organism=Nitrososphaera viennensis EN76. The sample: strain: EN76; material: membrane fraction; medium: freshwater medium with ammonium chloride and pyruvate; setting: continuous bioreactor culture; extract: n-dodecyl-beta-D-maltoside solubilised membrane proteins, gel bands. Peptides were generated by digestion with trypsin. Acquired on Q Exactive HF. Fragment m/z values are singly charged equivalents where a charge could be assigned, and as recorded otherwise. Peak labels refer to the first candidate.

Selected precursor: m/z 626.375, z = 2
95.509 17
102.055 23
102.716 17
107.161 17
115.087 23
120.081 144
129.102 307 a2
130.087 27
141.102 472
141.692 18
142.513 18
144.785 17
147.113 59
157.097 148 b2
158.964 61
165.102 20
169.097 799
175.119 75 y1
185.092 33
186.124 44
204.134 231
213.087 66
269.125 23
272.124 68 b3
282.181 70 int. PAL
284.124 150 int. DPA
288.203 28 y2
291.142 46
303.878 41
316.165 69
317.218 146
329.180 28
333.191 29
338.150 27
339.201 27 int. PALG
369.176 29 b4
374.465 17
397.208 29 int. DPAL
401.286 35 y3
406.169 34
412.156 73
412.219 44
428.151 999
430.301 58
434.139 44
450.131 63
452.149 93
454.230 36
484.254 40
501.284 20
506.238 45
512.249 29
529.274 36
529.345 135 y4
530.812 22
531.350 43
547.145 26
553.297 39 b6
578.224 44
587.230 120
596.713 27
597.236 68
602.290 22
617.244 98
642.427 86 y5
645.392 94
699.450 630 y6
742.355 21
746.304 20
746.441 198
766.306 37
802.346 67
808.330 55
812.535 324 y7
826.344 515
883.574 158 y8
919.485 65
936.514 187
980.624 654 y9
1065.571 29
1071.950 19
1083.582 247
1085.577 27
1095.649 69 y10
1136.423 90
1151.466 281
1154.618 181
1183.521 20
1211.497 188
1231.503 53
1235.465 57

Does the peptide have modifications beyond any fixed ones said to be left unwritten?
Nope.

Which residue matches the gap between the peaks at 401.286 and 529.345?
Spacing 128.059 -> glutamine (Q), residue mass 128.059.

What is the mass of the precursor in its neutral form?
The expression (m/z − 1.00728) × 2 evaluates to 1250.735 Da.

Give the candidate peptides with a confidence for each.
  GVDPALGIQLLR - almost certain